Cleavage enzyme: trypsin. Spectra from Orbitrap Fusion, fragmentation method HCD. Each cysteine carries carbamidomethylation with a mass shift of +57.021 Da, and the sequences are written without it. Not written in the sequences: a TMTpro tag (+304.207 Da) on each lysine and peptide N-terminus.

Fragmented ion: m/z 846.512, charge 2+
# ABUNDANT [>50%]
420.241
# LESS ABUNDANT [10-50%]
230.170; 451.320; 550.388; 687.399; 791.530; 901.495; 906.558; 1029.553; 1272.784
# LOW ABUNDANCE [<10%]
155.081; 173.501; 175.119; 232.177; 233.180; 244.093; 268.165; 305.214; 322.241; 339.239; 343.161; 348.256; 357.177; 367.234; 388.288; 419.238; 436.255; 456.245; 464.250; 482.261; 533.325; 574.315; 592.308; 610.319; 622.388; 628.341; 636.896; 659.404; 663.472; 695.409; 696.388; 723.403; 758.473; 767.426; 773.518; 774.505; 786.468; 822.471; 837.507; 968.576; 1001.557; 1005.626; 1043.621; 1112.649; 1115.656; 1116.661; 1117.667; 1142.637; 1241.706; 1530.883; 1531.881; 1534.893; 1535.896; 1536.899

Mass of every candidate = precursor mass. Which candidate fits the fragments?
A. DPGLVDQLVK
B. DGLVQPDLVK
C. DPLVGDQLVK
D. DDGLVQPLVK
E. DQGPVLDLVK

A, which is DPGLVDQLVK.

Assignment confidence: firm, 99%
Matched peaks:
420.241,b1
451.320,y1
1272.784,y9
550.388,y2
687.399,b4
901.495,b6
791.530,y4
906.558,y5
1029.553,b7
305.214,intact tag
786.468,b5
482.261,internal-PGLVD
574.315,b3
663.472,y3
1142.637,b8
659.404,a4
268.165,internal-PGL
367.234,internal-PGLV
1005.626,y6
1241.706,b9
774.505,y4-NH3
610.319,internal-PGLVDQ
155.081,internal-PG
357.177,internal-DQL
343.161,internal-VDQ
456.245,internal-LVDQ
244.093,internal-DQ
758.473,a5
636.896,y9++
773.518,y4-H2O
1001.557,a7
837.507,precursor-H2O++